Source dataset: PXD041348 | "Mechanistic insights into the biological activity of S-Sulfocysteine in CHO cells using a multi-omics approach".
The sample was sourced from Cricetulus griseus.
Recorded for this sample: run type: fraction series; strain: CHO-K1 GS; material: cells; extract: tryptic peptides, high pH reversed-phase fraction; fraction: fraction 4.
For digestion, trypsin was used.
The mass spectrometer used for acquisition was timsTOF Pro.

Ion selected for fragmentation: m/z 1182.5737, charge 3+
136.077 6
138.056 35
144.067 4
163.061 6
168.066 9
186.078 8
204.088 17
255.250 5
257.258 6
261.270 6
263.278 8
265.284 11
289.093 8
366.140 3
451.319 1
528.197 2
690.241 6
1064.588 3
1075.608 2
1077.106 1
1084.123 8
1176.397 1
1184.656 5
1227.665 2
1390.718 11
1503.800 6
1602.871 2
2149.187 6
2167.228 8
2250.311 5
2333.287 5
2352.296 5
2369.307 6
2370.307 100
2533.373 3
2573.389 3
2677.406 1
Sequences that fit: {"[+304.2071]-YDLPASIYYIVN[+1378.4757]K[+304.2071]": "90%"}
Modifications: a TMTpro tag on the N-terminus, an N-glycan of composition HexNAc2Hex6 on N12 and a TMTpro tag on K13 | Elemental formula: C143[13C]14H247N19[15N]4O67 | Theoretical neutral mass: 3544.6979 Da | Error: +0.4 ppm | Neutral mass: 3544.699 Da | Residues whose order the peaks leave open: Y1-I7
Peak labels: 136.077: immonium Y, 138.056: HexNAc fragment, 144.067: HexNAc fragment, 168.066: HexNAc-2H2O, 186.078: HexNAc-H2O, 204.088: HexNAc, 366.140: HexHexNAc, 451.319: y1, 1064.588: b7, 1084.123: Y0++, 1227.665: b8, 1390.718: b9, 1503.800: b10, 1602.871: b11, 2167.228: Y0, 2370.307: Y1, 2573.389: Y2